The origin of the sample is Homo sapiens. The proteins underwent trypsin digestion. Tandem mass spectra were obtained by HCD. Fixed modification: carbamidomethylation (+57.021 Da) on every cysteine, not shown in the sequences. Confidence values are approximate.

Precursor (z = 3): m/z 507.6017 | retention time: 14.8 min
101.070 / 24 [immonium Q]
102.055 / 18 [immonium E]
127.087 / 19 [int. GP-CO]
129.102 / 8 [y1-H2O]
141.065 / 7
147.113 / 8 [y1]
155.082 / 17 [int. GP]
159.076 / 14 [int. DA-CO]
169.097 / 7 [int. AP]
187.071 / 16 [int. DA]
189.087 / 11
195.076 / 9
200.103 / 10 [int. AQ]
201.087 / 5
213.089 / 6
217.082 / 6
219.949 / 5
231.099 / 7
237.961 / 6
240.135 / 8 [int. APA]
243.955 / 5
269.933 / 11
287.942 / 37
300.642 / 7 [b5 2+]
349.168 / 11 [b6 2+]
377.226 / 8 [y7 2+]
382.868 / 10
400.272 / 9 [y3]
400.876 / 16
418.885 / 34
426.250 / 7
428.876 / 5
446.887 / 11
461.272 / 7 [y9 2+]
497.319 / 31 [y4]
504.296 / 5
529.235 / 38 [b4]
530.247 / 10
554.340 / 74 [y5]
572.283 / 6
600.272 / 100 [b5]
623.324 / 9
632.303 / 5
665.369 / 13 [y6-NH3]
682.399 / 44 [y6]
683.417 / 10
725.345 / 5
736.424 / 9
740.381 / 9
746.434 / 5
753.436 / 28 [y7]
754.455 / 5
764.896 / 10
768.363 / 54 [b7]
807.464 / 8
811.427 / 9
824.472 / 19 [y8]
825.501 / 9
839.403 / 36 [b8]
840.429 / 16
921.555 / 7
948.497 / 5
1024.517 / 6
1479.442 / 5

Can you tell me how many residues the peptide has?
A total of 14 residues.

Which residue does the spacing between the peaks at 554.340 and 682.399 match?
Measured gap 128.059 versus residue mass 128.059: a match to glutamine (Q).

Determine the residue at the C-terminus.
Lysine (K)

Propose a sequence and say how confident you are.
REQDAPAAQGPPRK
Chance of being right: 99%

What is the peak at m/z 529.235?
The peak at m/z 529.235 belongs to b4, i.e. the first 4 residues (REQD), charge 1+.

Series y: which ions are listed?
y1, y3, y4, y5, y6, y7, y8 and y9.